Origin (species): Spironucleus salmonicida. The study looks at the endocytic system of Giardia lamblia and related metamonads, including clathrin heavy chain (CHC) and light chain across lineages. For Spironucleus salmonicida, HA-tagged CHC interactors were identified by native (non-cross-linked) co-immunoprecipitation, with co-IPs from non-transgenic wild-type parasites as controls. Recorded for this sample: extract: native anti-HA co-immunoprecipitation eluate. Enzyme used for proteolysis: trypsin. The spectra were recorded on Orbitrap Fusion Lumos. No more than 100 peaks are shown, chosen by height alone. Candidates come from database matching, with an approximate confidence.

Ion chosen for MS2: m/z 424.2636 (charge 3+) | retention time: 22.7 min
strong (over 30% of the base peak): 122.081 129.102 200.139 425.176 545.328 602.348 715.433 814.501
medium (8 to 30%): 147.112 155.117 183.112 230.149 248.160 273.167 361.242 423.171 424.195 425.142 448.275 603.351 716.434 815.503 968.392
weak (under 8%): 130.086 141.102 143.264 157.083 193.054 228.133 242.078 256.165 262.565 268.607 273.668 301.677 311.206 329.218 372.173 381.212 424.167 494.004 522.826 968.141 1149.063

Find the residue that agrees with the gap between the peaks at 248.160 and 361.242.
Delta = 113.082; match: leucine or isoleucine (L/I) (residue mass 113.084).

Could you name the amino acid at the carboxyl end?
K, lysine.

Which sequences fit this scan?
NITKVLGPSLTK
Probability: 99%

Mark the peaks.
129.102 = y1-H2O; 130.086 = y1-NH3; 147.112 = y1; 200.139 = a2; 228.133 = b2; 230.149 = y2-H2O; 248.160 = y2; 273.167 = y5²⁺; 273.668 = y5²⁺ 13C; 301.677 = y6²⁺; 311.206 = TKV-H2O internal; 329.218 = TKV internal; 361.242 = y3; 448.275 = y4; 545.328 = y5; 602.348 = y6; 603.351 = y6 13C; 715.433 = y7; 716.434 = y7 13C; 814.501 = y8; 815.503 = y8 13C

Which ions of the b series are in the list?
b2.

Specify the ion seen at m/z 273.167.
m/z 273.167 corresponds to y5²⁺, i.e. the last 5 residues (PSLTK), charge 2+.

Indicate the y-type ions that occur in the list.
y1, y2, y3, y4, y5, y6, y7 and y8.

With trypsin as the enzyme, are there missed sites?
1, after K4.